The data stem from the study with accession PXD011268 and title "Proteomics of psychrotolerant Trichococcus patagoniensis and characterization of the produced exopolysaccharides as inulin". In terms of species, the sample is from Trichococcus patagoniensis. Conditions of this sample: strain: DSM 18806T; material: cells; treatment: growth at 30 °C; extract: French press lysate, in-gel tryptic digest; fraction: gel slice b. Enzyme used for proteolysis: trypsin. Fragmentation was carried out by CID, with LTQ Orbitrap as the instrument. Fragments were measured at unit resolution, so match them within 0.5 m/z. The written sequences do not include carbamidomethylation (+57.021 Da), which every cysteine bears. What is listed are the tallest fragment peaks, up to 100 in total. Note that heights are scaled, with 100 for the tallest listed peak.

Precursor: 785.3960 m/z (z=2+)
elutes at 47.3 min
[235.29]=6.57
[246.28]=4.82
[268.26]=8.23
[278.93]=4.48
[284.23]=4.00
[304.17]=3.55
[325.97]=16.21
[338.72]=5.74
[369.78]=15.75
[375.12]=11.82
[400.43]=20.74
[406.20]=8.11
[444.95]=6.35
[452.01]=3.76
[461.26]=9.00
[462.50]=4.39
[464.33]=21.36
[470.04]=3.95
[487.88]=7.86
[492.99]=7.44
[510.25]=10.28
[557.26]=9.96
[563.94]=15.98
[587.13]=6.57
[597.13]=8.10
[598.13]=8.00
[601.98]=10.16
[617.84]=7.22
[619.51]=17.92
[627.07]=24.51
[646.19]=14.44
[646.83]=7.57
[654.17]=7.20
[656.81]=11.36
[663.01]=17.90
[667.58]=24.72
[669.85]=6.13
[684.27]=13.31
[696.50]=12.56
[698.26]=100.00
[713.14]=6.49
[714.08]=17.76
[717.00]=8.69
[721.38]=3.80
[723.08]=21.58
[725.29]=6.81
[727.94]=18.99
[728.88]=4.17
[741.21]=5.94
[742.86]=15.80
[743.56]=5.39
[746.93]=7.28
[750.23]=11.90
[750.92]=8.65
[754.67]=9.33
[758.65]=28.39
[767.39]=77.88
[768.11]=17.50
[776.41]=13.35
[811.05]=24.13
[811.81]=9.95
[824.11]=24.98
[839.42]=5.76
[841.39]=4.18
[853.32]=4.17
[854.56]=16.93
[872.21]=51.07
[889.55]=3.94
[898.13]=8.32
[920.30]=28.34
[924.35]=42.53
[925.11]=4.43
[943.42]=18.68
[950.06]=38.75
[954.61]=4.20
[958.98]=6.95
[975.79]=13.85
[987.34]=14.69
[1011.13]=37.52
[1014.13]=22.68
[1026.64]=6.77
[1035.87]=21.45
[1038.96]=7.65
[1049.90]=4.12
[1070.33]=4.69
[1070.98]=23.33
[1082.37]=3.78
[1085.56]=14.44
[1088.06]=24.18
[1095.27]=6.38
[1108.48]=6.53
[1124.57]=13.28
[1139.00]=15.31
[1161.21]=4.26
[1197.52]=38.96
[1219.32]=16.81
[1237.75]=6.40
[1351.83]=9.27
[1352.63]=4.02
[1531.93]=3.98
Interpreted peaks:
y7++ 406.20
y4 464.33
b5-H2O 470.04
b5 487.88
y5 627.07
b7 646.19
y6 698.26
b8-H2O 741.21
p-H2O++ 776.41
y7 811.05
b9 872.21
y8 924.35
b10 943.42
y9 1011.13
y10 1082.37
y11 1197.52
b12 1219.32
Top hit: SGDIDASLIAYLM(ox)GK
Posterior probability: 99%
Elemental formula: C68H112N16O24S; Monoisotopic mass: 1568.7756 Da; Precursor error: +1.2 ppm; Backbone bonds with an ion: 9 of 14; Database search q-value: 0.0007; Source protein: Acetate kinase (ackA, A0A2T5IR71); Protein positions: 241-255; Order not shown by the fragments: S1-I4, M13-K15